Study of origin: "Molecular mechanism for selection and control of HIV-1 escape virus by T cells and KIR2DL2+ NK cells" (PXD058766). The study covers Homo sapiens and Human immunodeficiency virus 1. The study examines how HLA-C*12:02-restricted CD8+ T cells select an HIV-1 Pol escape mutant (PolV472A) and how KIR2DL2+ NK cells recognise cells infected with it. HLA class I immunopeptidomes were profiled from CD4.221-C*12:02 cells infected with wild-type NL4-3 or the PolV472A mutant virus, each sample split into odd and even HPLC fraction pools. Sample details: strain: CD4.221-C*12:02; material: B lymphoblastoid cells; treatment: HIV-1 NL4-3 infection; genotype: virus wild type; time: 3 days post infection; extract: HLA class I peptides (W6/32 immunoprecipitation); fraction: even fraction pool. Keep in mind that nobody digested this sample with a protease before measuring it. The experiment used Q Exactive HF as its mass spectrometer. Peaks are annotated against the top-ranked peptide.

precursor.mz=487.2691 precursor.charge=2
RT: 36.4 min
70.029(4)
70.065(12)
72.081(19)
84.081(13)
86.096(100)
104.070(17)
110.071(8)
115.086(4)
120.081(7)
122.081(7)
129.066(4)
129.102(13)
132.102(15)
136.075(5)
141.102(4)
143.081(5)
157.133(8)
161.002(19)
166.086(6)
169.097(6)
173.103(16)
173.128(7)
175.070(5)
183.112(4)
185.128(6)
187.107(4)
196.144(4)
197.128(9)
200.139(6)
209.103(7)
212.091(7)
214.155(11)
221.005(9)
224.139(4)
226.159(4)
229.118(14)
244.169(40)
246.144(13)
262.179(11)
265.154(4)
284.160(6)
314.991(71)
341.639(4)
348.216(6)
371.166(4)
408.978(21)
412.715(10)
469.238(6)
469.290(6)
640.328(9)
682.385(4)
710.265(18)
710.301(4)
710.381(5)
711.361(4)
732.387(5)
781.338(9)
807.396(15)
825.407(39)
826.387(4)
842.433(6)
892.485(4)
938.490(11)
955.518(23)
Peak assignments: 132.102 [y1] | 246.144 [y2] | 732.387 [y7] | 842.433 [b8] | 229.118 [y2-NH3] | 224.139 [b2-H2O] | 640.328 [b6-NH3] | 710.381 [b7-H2O] | 711.361 [b7-NH3] | 825.407 [b8-NH3] | 412.715 [b8-H2O^2] | 214.155 [a2] | 84.081 [K-NH3 immonium] | 86.096 [L/I immonium]
Match: QIKETGANL - fairly confident
Modified residues: none
Chemical formula: C41H72N12O15
Calculated monoisotopic mass: 972.5240 Da
Mass error: -0.4 ppm
Backbone bonds with an ion: 3 of 8
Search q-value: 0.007
Protein match: T-complex protein 1 subunit epsilon (CCT5, P48643)
Residues the ladder does not order: Q1-I2, K3-A7